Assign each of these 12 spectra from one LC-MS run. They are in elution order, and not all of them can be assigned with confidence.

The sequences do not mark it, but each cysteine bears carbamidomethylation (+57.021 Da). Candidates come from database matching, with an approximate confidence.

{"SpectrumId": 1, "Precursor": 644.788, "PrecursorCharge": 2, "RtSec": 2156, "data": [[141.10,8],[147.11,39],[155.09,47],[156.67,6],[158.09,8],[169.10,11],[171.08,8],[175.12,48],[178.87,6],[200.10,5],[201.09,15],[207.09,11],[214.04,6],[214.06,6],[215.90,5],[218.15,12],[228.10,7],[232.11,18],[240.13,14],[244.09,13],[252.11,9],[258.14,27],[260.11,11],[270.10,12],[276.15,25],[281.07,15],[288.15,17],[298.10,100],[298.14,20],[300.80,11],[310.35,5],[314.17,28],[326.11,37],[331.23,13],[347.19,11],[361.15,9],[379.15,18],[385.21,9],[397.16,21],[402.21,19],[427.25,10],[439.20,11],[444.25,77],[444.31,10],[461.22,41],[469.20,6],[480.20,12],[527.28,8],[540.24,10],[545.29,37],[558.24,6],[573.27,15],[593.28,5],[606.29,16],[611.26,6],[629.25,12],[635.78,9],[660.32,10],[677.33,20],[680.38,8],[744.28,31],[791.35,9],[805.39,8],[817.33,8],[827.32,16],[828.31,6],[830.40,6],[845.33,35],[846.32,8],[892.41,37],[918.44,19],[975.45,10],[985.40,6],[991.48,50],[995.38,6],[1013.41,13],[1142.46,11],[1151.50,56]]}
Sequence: HCVTMDTPAEK
Assignment confidence: 0.99
Other contenders: -
Fragment matches: 141.10 int. PA-28; 147.11 y1; 169.10 int. PA; 201.09 int. AE; 232.11 int. CV-28; 258.14 y2-18; 260.11 int. CV; 270.10 a2; 276.15 y2; 298.10 b2; 298.14 int. PAE; 347.19 y3; 361.15 int. CVT; 379.15 b3-18; 397.16 b3; 444.25 y4; 480.20 b4-18; 527.28 y5-18; 545.29 y5; 629.25 b5; 635.78 p-18(2+); 660.32 y6; 744.28 b6; 791.35 y7; 817.33 a7; 827.32 b7-18; 845.33 b7; 892.41 y8; 991.48 y9; 1013.41 b9; 1142.46 b10; 1151.50 y10

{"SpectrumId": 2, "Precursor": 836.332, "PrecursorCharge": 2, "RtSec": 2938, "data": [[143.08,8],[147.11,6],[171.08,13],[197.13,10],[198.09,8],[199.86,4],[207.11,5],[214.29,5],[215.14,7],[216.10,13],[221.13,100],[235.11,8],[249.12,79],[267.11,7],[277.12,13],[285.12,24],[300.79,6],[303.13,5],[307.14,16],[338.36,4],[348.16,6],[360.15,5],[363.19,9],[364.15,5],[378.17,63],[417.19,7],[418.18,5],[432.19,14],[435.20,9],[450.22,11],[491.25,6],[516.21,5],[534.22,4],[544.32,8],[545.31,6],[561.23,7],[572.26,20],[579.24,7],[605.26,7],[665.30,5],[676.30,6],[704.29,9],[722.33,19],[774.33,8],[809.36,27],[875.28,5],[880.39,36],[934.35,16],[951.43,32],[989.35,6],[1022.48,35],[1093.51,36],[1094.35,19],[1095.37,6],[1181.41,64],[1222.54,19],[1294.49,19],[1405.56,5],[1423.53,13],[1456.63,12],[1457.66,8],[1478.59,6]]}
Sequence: TFEISCCSDHQCK
Assignment confidence: 0.99
Other contenders: -
Fragment matches: 147.11 y1; 221.13 a2; 249.12 b2; 277.12 int. FE; 307.14 y2; 360.15 b3-18; 378.17 b3; 417.19 y3-18; 418.18 y3-17; 435.20 y3; 491.25 b4; 572.26 y4; 774.33 y6; 934.35 y7; 1181.41 y9; 1294.49 y10; 1423.53 y11

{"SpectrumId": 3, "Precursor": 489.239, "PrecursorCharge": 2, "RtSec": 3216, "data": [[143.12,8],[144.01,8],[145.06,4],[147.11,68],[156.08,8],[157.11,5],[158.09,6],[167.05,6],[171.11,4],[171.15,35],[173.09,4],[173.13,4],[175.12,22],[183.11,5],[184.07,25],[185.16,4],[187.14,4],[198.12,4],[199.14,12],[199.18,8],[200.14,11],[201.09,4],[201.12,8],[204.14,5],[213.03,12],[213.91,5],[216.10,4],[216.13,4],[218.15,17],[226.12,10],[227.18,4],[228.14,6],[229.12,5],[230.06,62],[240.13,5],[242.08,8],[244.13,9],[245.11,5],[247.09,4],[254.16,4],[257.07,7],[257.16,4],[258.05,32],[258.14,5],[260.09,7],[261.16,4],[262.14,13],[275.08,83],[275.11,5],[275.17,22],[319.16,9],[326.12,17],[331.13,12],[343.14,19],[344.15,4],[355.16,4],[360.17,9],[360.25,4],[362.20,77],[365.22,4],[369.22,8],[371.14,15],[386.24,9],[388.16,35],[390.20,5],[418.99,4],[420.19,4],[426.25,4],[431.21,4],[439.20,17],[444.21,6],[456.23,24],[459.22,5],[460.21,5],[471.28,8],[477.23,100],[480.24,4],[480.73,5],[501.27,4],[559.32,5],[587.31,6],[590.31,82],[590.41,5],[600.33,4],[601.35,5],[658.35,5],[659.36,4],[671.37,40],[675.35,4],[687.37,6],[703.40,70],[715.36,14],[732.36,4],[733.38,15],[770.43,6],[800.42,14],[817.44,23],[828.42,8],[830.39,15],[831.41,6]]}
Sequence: CNISLENK
Assignment confidence: 0.75
Other contenders: -
Fragment matches: 147.11 y1; 244.13 y2-17; 247.09 a2; 257.07 b2-18; 258.05 b2-17; 261.16 y2; 275.08 b2; 360.17 a3; 371.14 b3-17; 388.16 b3; 390.20 y3; 444.21 int. SLEN; 590.31 y5; 703.40 y6; 800.42 y7-17; 817.44 y7

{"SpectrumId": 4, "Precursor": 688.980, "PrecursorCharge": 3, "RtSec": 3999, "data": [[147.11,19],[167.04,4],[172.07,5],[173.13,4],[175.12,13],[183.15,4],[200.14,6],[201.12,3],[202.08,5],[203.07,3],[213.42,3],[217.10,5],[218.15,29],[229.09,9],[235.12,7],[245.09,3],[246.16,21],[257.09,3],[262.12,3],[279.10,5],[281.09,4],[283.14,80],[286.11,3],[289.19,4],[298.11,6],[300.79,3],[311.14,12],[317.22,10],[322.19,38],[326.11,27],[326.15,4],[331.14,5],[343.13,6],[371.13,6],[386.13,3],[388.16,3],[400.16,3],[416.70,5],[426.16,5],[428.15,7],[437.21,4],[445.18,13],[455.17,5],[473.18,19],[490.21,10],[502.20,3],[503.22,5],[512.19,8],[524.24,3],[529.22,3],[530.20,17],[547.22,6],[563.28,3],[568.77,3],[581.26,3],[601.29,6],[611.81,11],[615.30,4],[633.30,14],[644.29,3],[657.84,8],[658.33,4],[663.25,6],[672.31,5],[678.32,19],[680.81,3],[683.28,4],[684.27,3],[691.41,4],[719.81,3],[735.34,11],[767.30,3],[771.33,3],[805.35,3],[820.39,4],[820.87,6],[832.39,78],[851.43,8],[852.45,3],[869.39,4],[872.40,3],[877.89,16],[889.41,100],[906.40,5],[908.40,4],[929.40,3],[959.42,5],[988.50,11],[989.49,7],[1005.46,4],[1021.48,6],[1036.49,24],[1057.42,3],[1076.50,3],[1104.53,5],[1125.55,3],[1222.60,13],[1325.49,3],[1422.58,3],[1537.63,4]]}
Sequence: FYDSNSEPHHCGGFLVAK
Assignment confidence: 0.99
Other contenders: -
Fragment matches: 147.11 y1; 200.14 y2-18; 201.12 y2-17; 218.15 y2; 262.12 int. GGF; 283.14 a2; 289.19 y5(2+); 311.14 b2; 317.22 y3; 426.16 b3; 563.28 y10(2+); 611.81 y11(2+); 691.41 y7; 820.39 y15(2+); 851.43 y8; 869.39 y16-17(2+); 877.89 y16(2+); 959.42 y17(2+); 988.50 y9; 1125.55 y10; 1222.60 y11

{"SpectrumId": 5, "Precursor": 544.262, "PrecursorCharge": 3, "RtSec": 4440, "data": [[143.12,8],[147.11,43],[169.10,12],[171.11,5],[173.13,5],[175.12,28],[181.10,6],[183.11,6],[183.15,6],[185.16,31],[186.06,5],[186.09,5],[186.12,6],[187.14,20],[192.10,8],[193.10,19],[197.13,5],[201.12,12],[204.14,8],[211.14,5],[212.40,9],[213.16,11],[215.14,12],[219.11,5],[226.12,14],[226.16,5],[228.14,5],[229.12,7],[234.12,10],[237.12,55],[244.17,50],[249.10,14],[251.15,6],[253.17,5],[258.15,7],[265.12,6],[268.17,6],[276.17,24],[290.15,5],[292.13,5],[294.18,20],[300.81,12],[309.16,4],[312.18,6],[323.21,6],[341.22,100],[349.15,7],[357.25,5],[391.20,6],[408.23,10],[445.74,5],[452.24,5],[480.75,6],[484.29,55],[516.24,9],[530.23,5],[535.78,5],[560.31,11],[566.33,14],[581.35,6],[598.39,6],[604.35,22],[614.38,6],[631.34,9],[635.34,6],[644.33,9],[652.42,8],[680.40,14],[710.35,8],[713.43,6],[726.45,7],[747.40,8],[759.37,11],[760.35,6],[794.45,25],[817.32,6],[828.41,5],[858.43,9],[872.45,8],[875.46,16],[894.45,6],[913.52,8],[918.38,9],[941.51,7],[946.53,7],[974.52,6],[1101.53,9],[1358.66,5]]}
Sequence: TYQHLCDFPQPPK
Assignment confidence: 0.99
Other contenders: -
Fragment matches: 147.11 y1; 171.11 y3(2+); 226.16 y2-18; 237.12 a2; 244.17 y2; 265.12 b2; 323.21 y3-18; 341.22 y3; 530.23 b4; 566.33 y5; 828.41 y7; 918.38 b7; 1101.53 y9

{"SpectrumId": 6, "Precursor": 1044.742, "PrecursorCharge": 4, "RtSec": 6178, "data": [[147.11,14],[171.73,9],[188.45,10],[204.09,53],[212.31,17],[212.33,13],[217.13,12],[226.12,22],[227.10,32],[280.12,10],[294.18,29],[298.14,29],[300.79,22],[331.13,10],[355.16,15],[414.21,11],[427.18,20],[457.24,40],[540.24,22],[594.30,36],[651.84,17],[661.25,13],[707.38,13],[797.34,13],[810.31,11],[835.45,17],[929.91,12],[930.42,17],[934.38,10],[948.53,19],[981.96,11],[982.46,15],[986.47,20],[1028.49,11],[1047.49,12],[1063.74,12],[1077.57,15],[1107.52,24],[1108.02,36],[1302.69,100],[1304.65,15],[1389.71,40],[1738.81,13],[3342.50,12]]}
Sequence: STVHDQEHIM(ox)EHLEGVINQPEAEM(ox)SPQELQLHYFK
Assignment confidence: 0.90
Other contenders: -
Fragment matches: 147.11 y1; 226.12 int. QP; 227.10 int. PE; 294.18 y2; 298.14 int. PEA; 355.16 int. QPE; 414.21 int. LHY; 427.18 int. PEAE; 457.24 y3; 540.24 b5; 594.30 y4; 651.84 y10(2+); 661.25 int. PEAEM(ox)S; 707.38 y5; 797.34 b7; 835.45 y6; 929.91 b16(2+); 930.42 b16(2+) 13C; 948.53 y7; 981.96 y16(2+); 982.46 y16(2+) 13C; 986.47 b17(2+); 1047.49 b9; 1077.57 y8; 1107.52 b19(2+); 1108.02 b19(2+) 13C; 1302.69 y10; 1389.71 y11

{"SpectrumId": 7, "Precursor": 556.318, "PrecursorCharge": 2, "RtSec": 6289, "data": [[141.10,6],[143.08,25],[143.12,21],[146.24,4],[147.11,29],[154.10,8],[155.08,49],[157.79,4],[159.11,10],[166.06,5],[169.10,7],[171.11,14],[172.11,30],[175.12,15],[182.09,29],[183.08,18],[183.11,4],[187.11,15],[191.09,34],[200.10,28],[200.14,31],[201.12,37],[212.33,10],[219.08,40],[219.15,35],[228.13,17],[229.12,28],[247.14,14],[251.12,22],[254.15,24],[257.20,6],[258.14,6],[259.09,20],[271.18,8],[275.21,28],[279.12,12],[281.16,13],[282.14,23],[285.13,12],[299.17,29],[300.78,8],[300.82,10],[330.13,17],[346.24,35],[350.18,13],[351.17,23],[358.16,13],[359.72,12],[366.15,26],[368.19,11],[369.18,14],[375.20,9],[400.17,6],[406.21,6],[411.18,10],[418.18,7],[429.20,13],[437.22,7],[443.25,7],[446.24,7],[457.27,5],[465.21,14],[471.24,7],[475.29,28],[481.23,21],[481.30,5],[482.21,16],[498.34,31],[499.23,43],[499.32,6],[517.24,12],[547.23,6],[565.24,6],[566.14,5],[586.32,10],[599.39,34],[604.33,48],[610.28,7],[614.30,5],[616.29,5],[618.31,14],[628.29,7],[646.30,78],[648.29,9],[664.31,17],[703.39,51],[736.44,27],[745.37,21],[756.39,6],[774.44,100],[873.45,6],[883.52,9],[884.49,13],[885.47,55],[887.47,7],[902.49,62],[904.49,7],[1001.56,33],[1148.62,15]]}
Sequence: DLFHTPILR
Assignment confidence: 0.90
Other contenders: -
Fragment matches: 175.12 y1; 201.12 a2; 229.12 b2; 271.18 y2-17; 359.72 y6-18(2+); 498.34 y4; 599.39 y5; 736.44 y6; 883.52 y7
Likely interfering peptide: QAVSMFVQAVEEAKK, charge 3, m/z 555.63; its peaks: 147.11 y1; 200.10 b2; 275.21 y2; 299.17 b3; 346.24 y3; 475.29 y4; 604.33 y5; 664.31 b6; 703.39 y6; 774.44 y7; 902.49 y8; 1001.56 y9

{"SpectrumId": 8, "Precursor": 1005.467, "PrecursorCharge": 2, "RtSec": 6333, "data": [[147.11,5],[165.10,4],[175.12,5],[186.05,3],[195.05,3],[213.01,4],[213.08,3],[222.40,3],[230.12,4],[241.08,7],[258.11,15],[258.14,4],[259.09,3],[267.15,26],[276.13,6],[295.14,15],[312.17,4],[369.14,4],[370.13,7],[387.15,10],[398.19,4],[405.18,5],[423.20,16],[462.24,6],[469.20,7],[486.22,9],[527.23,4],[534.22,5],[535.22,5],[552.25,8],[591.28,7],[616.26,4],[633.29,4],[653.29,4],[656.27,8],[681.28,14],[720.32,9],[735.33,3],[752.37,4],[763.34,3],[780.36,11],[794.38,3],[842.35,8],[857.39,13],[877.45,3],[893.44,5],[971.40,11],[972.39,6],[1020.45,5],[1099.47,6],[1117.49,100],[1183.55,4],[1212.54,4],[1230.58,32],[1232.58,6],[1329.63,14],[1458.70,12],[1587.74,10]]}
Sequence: FFQEEVIPYHEEWEK
Assignment confidence: 0.99
Other contenders: -
Fragment matches: 147.11 y1; 230.12 int. QE-28; 241.08 int. EE-18; 258.11 int. QE; 258.14 y2-18; 259.09 int. EE; 267.15 a2; 276.13 int. FQ; 295.14 b2; 369.14 int. QEE-18; 387.15 int. QEE; 398.19 int. PYH; 405.18 int. FQE; 423.20 b3; 462.24 y3; 486.22 int. QEEV; 527.23 int. PYHE; 534.22 b4-18; 535.22 b4-17; 552.25 b4; 591.28 y4; 653.29 a5; 656.27 int. PYHEE; 681.28 b5; 720.32 y5; 763.34 b6-17; 780.36 b6; 794.38 y12(2+); 842.35 int. PYHEEW; 857.39 y6; 893.44 b7; 1020.45 y7; 1099.47 y8-18; 1117.49 y8; 1212.54 y9-18; 1230.58 y9; 1329.63 y10; 1458.70 y11; 1587.74 y12

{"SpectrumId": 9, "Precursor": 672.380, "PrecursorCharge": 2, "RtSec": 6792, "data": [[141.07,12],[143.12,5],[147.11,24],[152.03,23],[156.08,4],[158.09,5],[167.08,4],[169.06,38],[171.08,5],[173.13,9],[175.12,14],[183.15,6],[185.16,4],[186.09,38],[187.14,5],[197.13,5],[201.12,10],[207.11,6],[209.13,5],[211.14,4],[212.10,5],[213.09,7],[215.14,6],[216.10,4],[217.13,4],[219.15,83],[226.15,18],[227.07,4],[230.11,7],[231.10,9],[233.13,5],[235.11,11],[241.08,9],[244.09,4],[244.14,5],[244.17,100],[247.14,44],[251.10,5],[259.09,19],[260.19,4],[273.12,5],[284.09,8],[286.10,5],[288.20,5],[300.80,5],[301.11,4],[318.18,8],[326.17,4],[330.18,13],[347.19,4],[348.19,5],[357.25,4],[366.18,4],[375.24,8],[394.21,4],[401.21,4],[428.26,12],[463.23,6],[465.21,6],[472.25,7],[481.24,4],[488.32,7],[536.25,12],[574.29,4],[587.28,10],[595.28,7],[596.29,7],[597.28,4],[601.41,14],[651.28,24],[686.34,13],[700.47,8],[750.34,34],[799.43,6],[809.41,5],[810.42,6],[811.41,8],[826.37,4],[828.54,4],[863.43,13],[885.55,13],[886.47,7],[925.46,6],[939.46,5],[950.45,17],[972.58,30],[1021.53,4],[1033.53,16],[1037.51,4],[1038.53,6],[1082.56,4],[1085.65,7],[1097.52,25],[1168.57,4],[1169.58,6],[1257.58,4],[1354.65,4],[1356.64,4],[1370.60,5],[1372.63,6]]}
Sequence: EEISGQVLLSLR
Assignment confidence: 0.90
Other contenders: -
Fragment matches: 158.09 y1-17; 175.12 y1; 231.10 a2; 241.08 b2-18; 259.09 b2; 288.20 y2; 375.24 y3; 488.32 y4; 601.41 y5; 700.47 y6; 828.54 y7; 885.55 y8; 972.58 y9

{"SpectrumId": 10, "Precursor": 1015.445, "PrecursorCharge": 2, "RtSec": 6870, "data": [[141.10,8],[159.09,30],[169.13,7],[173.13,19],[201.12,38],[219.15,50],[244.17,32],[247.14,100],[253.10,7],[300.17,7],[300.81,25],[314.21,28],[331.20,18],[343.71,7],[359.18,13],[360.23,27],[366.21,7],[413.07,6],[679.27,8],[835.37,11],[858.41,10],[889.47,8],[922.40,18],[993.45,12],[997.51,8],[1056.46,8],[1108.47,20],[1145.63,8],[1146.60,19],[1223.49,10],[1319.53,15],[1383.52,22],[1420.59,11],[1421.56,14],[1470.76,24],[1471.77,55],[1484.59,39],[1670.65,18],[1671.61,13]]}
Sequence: VFIWTCDDASGNM(ox)WSPK
Assignment confidence: 0.99
Other contenders: -
Fragment matches: 159.09 immonium W; 219.15 a2; 244.17 y2; 247.14 b2; 300.17 int. IW; 331.20 y3; 360.23 b3; 835.37 y7; 858.41 y8-64; 922.40 b7; 993.45 y9; 1108.47 b9; 1223.49 y11; 1319.53 y12-64; 1383.52 y12; 1484.59 y13; 1670.65 y14

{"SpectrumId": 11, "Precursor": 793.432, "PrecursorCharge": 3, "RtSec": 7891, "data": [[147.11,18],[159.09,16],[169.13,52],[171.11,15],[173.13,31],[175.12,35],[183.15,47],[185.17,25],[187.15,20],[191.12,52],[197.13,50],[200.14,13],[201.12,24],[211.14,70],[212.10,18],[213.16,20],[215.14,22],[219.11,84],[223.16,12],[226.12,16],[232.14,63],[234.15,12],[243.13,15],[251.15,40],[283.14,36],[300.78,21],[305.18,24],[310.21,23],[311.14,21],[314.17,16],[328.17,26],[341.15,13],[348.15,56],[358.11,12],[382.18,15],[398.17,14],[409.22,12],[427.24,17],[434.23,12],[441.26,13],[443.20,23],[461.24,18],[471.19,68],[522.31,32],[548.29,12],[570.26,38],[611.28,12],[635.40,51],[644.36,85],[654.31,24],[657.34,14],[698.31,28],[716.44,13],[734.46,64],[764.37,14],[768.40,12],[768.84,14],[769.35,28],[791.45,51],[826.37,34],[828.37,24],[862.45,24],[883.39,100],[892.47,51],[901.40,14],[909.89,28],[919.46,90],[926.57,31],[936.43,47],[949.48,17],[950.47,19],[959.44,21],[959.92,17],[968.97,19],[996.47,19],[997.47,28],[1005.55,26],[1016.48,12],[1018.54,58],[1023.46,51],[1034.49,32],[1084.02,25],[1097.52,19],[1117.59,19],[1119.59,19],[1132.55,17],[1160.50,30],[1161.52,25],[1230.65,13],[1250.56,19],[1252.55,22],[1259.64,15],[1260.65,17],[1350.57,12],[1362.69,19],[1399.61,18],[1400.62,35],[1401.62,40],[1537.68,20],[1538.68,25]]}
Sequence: HLSALLVGPQDQNLTFPLEASK
Assignment confidence: 0.99
Other contenders: -
Fragment matches: 147.11 y1; 223.16 a2; 234.15 y2; 251.15 b2; 305.18 y3; 314.17 y6-17(2+); 409.22 b4; 434.23 y4; 522.31 b5; 635.40 b6; 644.36 y6; 716.44 b7-18; 734.46 b7; 892.47 y8; 1005.55 y9; 1119.59 y10; 1230.65 y11-17; 1362.69 y12

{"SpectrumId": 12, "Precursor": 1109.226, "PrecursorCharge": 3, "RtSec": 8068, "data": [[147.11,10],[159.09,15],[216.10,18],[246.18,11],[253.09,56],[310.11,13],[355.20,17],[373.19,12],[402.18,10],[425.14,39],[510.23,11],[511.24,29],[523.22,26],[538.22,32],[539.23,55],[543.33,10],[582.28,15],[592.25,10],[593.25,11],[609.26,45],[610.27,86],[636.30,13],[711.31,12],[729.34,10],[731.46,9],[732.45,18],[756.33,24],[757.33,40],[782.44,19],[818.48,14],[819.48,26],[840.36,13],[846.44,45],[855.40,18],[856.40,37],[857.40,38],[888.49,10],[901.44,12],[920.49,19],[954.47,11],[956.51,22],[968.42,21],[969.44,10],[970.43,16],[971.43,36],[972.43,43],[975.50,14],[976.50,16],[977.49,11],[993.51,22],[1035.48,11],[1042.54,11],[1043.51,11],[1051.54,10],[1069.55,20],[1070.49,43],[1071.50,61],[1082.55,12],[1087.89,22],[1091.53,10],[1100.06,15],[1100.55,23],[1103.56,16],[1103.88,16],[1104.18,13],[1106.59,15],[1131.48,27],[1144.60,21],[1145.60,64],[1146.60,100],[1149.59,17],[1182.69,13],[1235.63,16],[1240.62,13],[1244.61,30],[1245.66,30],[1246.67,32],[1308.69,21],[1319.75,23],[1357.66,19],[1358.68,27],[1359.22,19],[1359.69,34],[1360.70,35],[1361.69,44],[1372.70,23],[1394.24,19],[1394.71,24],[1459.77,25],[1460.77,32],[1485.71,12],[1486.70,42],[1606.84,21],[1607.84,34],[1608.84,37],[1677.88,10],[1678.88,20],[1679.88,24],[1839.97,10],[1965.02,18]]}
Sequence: TNWHATEQYIIEPEKIHELFPLLNM(ox)DK
Assignment confidence: 0.99
Other contenders: -
Fragment matches: 147.11 y1; 159.09 immonium W; 216.10 b2; 355.20 int. PEK; 402.18 b3; 511.24 a4; 523.22 y4; 539.23 b4; 582.28 a5; 593.25 b5-17; 610.27 b5; 636.30 y5; 711.31 b6; 782.44 y7-64; 840.36 b7; 846.44 y7; 888.49 y15-64(2+); 920.49 y15(2+); 968.42 b8; 975.50 y8-18; 976.50 y16-17(2+); 977.49 b16(2+); 993.51 y8; 1087.89 p-64(3+); 1106.59 y9; 1131.48 b9; 1235.63 y10; 1240.62 b20(2+); 1308.69 y11-64; 1357.66 b11; 1358.68 y22(2+); 1372.70 y11; 1394.24 y23(2+); 1486.70 b12; 1839.97 y15

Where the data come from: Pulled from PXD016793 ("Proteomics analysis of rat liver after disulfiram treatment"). This one is from Rattus norvegicus. Recorded for this sample: strain: Sprague-Dawley; material: liver; treatment: none (standard diet alone); dose: 0 mg/kg body weight; medium: standard diet; time: 12 weeks. Digestion protease: trypsin. How were the spectra acquired? On Q Exactive, using HCD.